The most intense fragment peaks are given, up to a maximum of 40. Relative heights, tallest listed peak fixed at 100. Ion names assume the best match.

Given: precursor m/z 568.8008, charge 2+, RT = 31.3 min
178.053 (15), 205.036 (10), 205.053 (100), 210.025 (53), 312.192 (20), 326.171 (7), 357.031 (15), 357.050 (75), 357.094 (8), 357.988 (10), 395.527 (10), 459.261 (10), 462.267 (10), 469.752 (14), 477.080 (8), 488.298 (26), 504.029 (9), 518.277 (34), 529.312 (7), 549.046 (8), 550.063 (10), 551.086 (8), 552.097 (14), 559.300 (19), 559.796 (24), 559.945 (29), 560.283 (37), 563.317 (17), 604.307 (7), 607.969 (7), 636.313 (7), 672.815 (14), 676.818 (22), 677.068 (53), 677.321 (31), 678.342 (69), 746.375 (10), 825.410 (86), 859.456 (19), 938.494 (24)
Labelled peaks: 825.410 = y7, 678.342 = y6, 560.283 = p-NH3++, 518.277 = y9++, 938.494 = y8, 559.796 = p-H2O++, 312.192 = b3, 563.317 = y5, 469.752 = y8++, 459.261 = b4, 462.267 = y4
Peptide: TPIFDTSSLR
Conf.: 0.99
Other candidates: none
PTMs: none
Elemental formula: C50H81N13O17
Bonds covered: 6 of 9
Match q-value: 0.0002
Order not shown by the fragments: S7-R10

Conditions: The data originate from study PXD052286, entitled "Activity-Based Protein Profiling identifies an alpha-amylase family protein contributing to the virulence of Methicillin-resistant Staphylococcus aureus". The sample was prepared from Staphylococcus aureus. Experimental condition: strain: USA300 JE2; material: cells; medium: tryptic soy agar with 100 mM MgCl2; time: 24 h growth; extract: streptavidin enrichment of probe-labelled proteins. Proteolysis: trypsin. Fragmentation: CID; instrument: LTQ Orbitrap.